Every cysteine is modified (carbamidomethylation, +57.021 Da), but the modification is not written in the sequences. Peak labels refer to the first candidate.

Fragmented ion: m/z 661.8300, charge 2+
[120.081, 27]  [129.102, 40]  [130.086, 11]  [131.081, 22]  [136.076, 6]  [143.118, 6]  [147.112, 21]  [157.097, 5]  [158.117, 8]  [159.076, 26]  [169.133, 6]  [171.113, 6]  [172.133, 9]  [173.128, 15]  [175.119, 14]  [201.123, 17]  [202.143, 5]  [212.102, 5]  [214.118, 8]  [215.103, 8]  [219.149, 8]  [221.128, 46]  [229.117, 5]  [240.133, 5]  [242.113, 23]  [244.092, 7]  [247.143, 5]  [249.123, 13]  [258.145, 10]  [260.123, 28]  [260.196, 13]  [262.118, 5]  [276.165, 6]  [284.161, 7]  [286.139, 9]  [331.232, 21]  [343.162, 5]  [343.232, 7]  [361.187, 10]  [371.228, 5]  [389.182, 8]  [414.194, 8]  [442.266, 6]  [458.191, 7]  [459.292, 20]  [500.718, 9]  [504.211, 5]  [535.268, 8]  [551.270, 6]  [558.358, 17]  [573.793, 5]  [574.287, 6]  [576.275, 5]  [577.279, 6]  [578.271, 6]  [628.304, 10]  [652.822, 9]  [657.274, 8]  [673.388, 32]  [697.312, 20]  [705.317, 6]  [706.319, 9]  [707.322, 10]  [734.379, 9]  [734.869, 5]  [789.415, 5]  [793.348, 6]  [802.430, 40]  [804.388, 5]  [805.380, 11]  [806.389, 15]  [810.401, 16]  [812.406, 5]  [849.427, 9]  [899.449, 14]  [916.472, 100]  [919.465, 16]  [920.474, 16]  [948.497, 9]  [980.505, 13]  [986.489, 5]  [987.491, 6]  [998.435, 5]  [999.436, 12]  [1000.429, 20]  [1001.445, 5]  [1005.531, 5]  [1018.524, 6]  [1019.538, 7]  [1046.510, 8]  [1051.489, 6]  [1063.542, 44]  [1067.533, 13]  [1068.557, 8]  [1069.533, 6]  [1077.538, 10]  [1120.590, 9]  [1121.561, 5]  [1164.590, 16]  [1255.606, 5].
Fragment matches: 147.112 -> y_1 +K; 260.196 -> y_2 +L; 331.232 -> y_3 +A; 459.292 -> y_4 +Q; 558.358 -> y_5 +V; 673.388 -> y_6 +D; 802.430 -> y_7 +E; 916.472 -> y_8 +N; 1063.542 -> y_9 +F; 1164.590 -> y_10 +T; 159.076 -> b_2 +SA; 260.123 -> b_3 +T; 129.102 -> y_1-H2O; 130.086 -> y_1-NH3; 442.266 -> y_4-NH3; 899.449 -> y_8-NH3; 1046.510 -> y_9-NH3; 573.793 -> y_10-H2O(2+); 574.287 -> y_10-NH3(2+); 242.113 -> b_3-H2O; 389.182 -> b_4-H2O; 504.211 -> b_5-NH3; 131.081 -> a_2; 652.822 -> prec-H2O(2+); 215.103 -> int. DV; 221.128 -> int. TF-CO; 244.092 -> int. NE; 249.123 -> int. TF; 262.118 -> int. FN; 343.162 -> int. DVQ; 414.194 -> int. DVQA; 120.081 -> immonium F
Match: SATFNEDVQALK [very high, 99%]
Precursor error: -4.5 ppm; Bond coverage: 10 of 11; From protein: Probable ATP-dependent RNA helicase DDX56 (DDX56, Q9NY93); Species: Homo sapiens; Residues the ladder does not order: S1-A2

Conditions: Material from Homo sapiens was analysed. Sample details: run type: fraction series; strain: HEK293; material: cells; fraction: 06. Fragmentation = HCD.